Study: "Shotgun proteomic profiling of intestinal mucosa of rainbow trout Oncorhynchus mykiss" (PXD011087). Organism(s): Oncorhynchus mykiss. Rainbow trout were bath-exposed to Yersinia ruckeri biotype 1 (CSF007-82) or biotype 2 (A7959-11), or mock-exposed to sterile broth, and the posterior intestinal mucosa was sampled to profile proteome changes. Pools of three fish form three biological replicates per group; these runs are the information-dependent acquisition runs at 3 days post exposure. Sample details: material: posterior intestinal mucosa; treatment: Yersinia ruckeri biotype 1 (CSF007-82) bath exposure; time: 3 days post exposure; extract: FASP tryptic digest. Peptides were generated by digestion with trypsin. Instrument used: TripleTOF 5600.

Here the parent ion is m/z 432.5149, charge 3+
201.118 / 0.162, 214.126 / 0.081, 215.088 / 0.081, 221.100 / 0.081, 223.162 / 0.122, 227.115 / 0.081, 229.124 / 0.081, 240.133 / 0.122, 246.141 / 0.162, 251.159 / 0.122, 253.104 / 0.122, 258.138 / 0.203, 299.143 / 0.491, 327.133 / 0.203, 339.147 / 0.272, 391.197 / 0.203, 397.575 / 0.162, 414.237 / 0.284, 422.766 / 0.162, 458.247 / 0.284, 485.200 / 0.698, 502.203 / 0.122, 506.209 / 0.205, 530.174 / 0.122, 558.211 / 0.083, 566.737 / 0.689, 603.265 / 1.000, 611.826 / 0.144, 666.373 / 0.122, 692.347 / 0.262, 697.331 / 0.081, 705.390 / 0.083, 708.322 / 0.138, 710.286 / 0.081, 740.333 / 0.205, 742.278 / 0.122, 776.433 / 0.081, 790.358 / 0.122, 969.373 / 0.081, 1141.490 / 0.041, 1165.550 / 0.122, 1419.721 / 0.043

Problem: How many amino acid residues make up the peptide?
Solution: It contains 11 residues.

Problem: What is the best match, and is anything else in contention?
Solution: YYGGDHPDTDR
Confidence in the match: 99%

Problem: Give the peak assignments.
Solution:
mz,ion
299.143,a2
327.133,b2
391.197,y3
485.200,y9²⁺
566.737,y10²⁺
603.265,y5
740.333,y6

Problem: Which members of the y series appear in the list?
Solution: y3, y5, y6, y9 and y10.

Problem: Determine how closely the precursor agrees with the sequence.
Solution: That is an error of +1.1 ppm, since the calculated m/z is 432.5144.